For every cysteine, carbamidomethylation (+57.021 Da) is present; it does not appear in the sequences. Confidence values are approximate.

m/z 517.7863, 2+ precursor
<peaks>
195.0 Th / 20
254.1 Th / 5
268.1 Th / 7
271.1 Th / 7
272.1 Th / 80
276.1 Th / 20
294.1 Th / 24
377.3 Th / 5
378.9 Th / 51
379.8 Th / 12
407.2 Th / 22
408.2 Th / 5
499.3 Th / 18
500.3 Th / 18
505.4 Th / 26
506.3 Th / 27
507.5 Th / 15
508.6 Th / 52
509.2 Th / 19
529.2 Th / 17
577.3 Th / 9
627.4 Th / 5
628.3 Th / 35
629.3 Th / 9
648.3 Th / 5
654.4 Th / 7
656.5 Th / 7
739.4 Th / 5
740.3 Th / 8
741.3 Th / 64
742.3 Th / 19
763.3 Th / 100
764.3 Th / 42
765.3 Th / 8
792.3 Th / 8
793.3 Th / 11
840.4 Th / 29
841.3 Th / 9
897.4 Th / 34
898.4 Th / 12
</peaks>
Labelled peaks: y_2 +SR(+10.01) at 272.1, y_5 +AAD at 529.2, y_6 +V at 628.3, y_7 +I at 741.3, y_8 +V at 840.4, y_9 +G at 897.4, b_2 +HG at 195.0, b_3 +V at 294.1, b_4 +I at 407.2, b_5 +V at 506.3, b_6 +A at 577.3, b_7 +A at 648.3, b_8 +D at 763.3, y_2-H2O at 254.1, b_3-H2O at 276.1, p-H2O(2+) at 508.6, b_4 M+1 at 408.2, y_6 M+1 at 629.3, y_7 M+1 at 742.3, b_8 M+1 at 764.3, y_8 M+1 at 841.3, y_9 M+1 at 898.4
Shortlist:
- HGVIVAADSR(+10.01), 0.99
Formula: C37[13C]6H73N11[15N]4O14 | Mass error: +3.5 ppm | Intensity explained: 73% | Bond coverage: 8 of 9 | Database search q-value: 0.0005 | Protein: Proteasome subunit beta type-5 (PSMB5, P28074) | Residues: 69-78 | Protein's organism: Homo sapiens | Residues whose order the peaks leave open: S9-R10

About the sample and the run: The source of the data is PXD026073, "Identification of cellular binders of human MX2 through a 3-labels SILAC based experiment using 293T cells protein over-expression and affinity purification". Sample source (organism): Homo sapiens. Experimental condition: strain: 293T; material: cell lysate; extract: streptavidin affinity purification. Digestion enzyme: trypsin. Acquisition instrument: LTQ Orbitrap Velos. Low-resolution MS/MS; allow 0.5 m/z on fragment masses.